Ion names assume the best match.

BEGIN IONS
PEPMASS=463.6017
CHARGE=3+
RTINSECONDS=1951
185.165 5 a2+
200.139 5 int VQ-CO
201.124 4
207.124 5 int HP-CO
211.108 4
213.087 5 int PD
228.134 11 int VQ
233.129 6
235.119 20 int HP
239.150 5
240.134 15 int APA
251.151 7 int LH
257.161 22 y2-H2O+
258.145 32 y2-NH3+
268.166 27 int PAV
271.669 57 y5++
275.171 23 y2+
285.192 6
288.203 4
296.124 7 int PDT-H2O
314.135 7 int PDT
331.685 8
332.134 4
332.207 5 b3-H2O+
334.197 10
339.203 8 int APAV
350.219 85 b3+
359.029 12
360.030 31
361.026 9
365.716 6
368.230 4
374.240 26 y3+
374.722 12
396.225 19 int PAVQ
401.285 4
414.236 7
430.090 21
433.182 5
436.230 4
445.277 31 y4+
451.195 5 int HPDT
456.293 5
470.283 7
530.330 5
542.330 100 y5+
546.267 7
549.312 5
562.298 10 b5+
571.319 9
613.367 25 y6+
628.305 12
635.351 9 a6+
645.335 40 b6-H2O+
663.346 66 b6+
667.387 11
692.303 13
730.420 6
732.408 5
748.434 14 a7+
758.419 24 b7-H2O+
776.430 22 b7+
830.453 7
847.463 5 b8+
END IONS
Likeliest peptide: VLHPDTIAPAVQK 0.99
Molecular formula: C63H105N17O18
Calculated mass: 1387.7823 Da
Bond coverage: 8 of 12
Source protein: Aspartokinase (lysC, Q8KG73)
Residues: 267-279
Protein's organism: Chlorobaculum tepidum
Measured neutral mass: 1387.783 Da
Order taken from the database: V1-H3, P4-D5, Q12-K13

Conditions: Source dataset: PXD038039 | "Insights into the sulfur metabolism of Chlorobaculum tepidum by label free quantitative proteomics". Species: Chlorobaculum tepidum TLS. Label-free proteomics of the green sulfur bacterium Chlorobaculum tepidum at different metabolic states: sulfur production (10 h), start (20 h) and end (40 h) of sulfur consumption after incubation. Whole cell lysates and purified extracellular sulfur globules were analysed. Experimental condition: material: extracellular sulfur globules; time: 40 hours post incubation. Enzyme: trypsin. Tandem mass spectra were obtained by HCD.